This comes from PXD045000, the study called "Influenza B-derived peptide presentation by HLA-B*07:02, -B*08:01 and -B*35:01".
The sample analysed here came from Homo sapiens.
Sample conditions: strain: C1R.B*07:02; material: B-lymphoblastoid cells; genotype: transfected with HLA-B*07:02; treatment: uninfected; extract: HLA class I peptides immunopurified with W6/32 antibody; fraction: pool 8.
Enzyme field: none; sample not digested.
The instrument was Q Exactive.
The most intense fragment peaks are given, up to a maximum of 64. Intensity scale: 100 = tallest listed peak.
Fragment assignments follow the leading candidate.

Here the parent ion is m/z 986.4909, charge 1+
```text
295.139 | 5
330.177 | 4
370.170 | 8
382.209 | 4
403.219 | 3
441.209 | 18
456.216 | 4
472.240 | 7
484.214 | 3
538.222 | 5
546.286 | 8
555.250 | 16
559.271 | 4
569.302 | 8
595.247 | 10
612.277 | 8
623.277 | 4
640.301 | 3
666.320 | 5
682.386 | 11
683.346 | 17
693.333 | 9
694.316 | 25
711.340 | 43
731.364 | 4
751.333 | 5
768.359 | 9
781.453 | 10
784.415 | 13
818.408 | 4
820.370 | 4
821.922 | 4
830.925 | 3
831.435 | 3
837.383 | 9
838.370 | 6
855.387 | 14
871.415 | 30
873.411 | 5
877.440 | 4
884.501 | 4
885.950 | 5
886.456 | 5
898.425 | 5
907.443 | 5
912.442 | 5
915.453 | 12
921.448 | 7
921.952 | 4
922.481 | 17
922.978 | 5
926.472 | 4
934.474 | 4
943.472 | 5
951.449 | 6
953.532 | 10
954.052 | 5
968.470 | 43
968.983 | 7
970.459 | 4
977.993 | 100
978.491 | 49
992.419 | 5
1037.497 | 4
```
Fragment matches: y6 = 546.286 | y8 +GQ = 731.364 | y9 +S = 818.408 | y10 +P = 915.453 | b5 = 441.209 | b6 +N = 555.250 | b7 +G = 612.277 | b8 +V = 711.340 | b9 +G = 768.359 | b10 +S = 855.387 | y10-17 = 898.425 | b6-17 = 538.222 | b7-17 = 595.247 | b8-18 = 693.333 | b8-17 = 694.316 | b9-17 = 751.333 | b10-18 = 837.383 | b10-17 = 838.370 | a8 = 683.346 | prec-18 = 968.470 | internal PSGQ = 370.170 | internal PSGQN = 484.214
Proposed peptide: APSGQNGVGSL (near certain)
Modifications: none
Chemical formula: C40H67N13O16
Theoretical neutral mass: 985.4829 Da
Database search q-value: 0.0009
Protein's organism: Homo sapiens
Precursor neutral mass: 985.484 Da
Residues whose order the peaks leave open: G4-Q5